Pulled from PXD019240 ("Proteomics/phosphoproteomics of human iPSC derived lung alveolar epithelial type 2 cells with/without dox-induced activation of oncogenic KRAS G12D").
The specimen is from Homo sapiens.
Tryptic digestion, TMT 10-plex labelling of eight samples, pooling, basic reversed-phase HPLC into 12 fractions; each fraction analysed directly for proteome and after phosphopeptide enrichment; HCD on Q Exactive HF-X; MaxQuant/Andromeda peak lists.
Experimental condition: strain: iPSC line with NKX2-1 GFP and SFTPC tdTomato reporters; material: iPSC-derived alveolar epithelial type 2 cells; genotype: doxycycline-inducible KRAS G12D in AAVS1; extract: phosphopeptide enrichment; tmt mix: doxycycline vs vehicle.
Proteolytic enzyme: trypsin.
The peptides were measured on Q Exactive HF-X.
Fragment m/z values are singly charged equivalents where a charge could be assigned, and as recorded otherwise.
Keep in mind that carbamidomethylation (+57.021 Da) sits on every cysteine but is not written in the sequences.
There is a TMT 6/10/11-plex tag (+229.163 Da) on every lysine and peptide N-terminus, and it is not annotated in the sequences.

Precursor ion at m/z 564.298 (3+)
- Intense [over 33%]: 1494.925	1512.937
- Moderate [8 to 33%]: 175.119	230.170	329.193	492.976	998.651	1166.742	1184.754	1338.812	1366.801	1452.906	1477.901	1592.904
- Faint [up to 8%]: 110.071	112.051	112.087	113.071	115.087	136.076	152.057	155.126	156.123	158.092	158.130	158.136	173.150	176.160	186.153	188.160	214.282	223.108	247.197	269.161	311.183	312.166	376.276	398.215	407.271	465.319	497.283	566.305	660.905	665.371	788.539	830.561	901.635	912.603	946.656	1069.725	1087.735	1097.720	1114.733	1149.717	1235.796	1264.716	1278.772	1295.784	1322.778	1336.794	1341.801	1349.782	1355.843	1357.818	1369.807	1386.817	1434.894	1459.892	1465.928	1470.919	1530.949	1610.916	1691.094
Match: KSRVS[Phospho]VS[Phospho]PGR (90%)
Calculated mass: 1689.8734 Da | Matched intensity: 18% | Cleavages seen: 4 of 9 | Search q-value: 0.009 | Protein match: Serine/arginine repetitive matrix protein 1 (SRRM1, Q8IYB3) | Residues: 425-434 | Organism: Homo sapiens | Neutral mass: 1689.872 Da | Order taken from the database: K1-R3, S5-S7, P8-G9
Interpreted peaks: intact tag 230.170, y3 329.193, y1 175.119, b5-H3PO4 998.651, b3 830.561, imm(R-NH3) 112.087, b6-H3PO4 1097.720, y5-H3PO4 497.283, b7-H3PO4 1264.716, y3-NH3 312.166, y1-NH3 158.092, y4-H3PO4 398.215, y3-H2O 311.183, b3-NH3^2 407.271, b4^2 465.319, b4-NH3 912.603